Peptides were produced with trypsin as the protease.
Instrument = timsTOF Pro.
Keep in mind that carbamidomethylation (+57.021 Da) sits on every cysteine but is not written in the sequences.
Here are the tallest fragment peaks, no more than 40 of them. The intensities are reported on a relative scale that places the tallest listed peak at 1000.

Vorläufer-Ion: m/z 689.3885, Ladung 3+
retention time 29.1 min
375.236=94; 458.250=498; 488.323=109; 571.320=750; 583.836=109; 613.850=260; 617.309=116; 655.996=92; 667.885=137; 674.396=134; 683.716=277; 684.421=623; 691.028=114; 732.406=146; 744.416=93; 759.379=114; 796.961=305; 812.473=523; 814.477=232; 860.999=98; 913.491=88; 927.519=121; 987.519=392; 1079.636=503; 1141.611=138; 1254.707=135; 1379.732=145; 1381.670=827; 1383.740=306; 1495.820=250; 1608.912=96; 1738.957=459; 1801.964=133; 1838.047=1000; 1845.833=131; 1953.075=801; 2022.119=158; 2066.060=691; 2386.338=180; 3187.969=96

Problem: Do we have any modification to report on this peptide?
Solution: Nope.

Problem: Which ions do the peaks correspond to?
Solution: {"458.250": "y3+", "684.421": "y5+", "812.473": "y6+", "1079.636": "y9+", "583.836": "y10++", "667.885": "y12++", "1738.957": "y15+", "1838.047": "y16+", "1953.075": "y17+", "732.406": "b6+", "987.519": "b9+", "1141.611": "b11+", "1254.707": "b12+", "1495.820": "b14+", "1608.912": "b15+", "860.999": "y15-H2O++", "683.716": "prec-NH3+++"}

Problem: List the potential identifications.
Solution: LDVFTRPASPGLQLLPWR (confidence 0.99)

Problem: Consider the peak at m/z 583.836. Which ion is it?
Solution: Ion: y10++. m/z: 583.836. Corresponds to the last 10 residues (SPGLQLLPWR), charge 2+.

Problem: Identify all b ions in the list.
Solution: b6, b9, b11, b12, b14 and b15.

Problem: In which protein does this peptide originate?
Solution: RelA-associated inhibitor (Ppp1r13l, Q5I1X5), residues 271 to 288.

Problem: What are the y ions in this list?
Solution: y3, y5, y6, y9, y10, y12, y15, y16 and y17.